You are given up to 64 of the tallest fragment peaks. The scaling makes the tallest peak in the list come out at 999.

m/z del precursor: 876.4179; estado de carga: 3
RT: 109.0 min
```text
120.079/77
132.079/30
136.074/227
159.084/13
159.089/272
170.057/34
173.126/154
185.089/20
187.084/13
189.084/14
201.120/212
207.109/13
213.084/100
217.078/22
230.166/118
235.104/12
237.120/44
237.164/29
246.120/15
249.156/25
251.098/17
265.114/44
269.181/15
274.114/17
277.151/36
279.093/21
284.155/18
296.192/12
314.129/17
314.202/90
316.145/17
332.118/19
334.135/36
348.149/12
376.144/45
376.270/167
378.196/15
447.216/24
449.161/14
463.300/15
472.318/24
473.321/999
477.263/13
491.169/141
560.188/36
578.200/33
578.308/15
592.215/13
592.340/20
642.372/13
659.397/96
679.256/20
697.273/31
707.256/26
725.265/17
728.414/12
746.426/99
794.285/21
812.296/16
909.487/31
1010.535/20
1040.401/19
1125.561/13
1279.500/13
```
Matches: {"SLIYTPDYDSFSLDTYSWPK(+229.16)": 0.99}
Modifications: a TMT 6/10/11-plex tag on K20 | Molecular formula: C121[13C]4H176N23[15N]O38 | Monoisotopic mass: 2626.2682 Da | Precursor error: -13.8 ppm | Bond coverage: 11 of 19 | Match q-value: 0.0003 | Organism: Mus musculus
Explained peaks:
```text
120.079/77 Imm-F
132.079/30 ?
136.074/227 Imm-Y
159.084/13 ?
159.089/272 Imm-W
170.057/34 ?
173.126/154 a_2
185.089/20 int(PD-CO)
187.084/13 ?
189.084/14 int(DT-CO)
201.120/212 b_2
207.109/13 int(SF-CO)
213.084/100 int(PD)
217.078/22 int(DT)
230.166/118 whole tag
235.104/12 int(SF)
237.120/44 int(YT-CO)
237.164/29 y_2 2+
246.120/15 int(SW-CO)
249.156/25 int(IY-CO)
251.098/17 int(YS)
265.114/44 int(YT)
269.181/15 ?
274.114/17 int(SW)
277.151/36 int(IY)
279.093/21 int(DY)
284.155/18 ?
296.192/12 b_3-H2O
314.129/17 int(TPD)
314.202/90 b_3
316.145/17 int(SLD)
332.118/19 ?
334.135/36 ?
348.149/12 ?
376.144/45 int(PDY)
376.270/167 y_1
378.196/15 int(IYT)
447.216/24 ?
449.161/14 ?
463.300/15 ?
472.318/24 ?
473.321/999 y_2
477.263/13 b_4
491.169/141 int(PDYD)
560.188/36 ?
578.200/33 int(PDYDS)
578.308/15 b_5
592.215/13 ?
592.340/20 ?
642.372/13 y_3-NH3
659.397/96 y_3
679.256/20 ?
697.273/31 ?
707.256/26 ?
725.265/17 int(PDYDSF)
728.414/12 y_4-H2O
746.426/99 y_4
794.285/21 ?
812.296/16 ?
909.487/31 y_5
1010.535/20 y_6
1040.401/19 ?
1125.561/13 y_7
1279.500/13 ?
```

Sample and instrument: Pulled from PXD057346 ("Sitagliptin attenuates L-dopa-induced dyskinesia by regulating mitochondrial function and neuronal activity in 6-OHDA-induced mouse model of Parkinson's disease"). The analysed material came from Mus musculus. Sample details: run type: fraction series; material: striatum; mixed conditions: vehicle + L-dopa and sitagliptin + L-dopa; fraction: fraction 01. Proteolytic enzyme: trypsin. How were the spectra acquired? On Orbitrap Exploris 240, using HCD.